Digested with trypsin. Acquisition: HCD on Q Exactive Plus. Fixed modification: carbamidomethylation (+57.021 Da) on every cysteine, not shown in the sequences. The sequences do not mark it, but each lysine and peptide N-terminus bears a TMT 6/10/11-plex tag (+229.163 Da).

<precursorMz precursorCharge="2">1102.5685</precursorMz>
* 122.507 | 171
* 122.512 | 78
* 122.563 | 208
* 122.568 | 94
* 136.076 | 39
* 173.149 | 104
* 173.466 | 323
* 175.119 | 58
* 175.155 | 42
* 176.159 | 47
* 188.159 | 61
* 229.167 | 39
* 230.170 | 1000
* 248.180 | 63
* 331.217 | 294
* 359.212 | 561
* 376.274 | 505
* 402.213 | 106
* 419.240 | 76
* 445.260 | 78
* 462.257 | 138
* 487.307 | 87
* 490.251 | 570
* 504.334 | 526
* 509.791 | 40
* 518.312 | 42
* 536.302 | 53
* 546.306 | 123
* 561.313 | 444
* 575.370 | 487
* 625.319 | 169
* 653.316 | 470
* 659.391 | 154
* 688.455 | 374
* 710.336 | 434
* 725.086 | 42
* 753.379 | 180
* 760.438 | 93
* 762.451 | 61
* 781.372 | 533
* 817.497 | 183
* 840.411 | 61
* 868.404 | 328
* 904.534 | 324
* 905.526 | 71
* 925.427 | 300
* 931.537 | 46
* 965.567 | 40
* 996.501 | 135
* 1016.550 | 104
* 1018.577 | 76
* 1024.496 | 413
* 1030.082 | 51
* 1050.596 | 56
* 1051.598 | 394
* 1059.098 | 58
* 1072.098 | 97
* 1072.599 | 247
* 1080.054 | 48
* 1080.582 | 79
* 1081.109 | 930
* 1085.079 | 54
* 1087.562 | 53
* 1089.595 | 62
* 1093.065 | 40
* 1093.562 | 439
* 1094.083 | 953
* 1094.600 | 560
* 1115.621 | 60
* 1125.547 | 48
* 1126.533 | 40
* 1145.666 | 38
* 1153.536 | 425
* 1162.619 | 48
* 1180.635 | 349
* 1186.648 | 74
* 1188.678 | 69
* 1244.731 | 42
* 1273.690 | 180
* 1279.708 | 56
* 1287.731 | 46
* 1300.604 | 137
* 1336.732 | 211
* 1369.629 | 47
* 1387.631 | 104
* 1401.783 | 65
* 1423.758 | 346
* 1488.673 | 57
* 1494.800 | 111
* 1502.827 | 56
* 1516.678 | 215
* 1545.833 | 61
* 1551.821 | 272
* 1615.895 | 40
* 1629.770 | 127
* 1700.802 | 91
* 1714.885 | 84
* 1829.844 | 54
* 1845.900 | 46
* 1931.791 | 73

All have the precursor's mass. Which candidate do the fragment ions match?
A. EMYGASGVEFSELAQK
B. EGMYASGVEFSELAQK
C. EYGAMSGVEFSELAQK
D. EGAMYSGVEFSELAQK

A. b and y ions matched: 28 for A, 25 for B, 23 for C and 23 for D.

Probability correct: 99%
Marked peaks: immonium Y = 136.076, whole tag = 230.170, a1+ = 331.217, b1+ = 359.212, y1+ = 376.274, a2+ = 462.257, y2-NH3+ = 487.307, b2+ = 490.251, y2+ = 504.334, y3+ = 575.370, a3+ = 625.319, b3+ = 653.316, y4+ = 688.455, b4+ = 710.336, a5+ = 753.379, b5+ = 781.372, y5+ = 817.497, a6+ = 840.411, b6+ = 868.404, y6+ = 904.534, b7+ = 925.427, a8+ = 996.501, b8+ = 1024.496, y7+ = 1051.598, precursor-H2O++ = 1093.562, a9+ = 1125.547, b9+ = 1153.536, y8-H2O+ = 1162.619, y8+ = 1180.635, y9+ = 1279.708, b10+ = 1300.604, y10+ = 1336.732, b11-H2O+ = 1369.629, b11+ = 1387.631, y11+ = 1423.758, y12+ = 1494.800, b12+ = 1516.678, y13+ = 1551.821, b13+ = 1629.770, b14+ = 1700.802, y14+ = 1714.885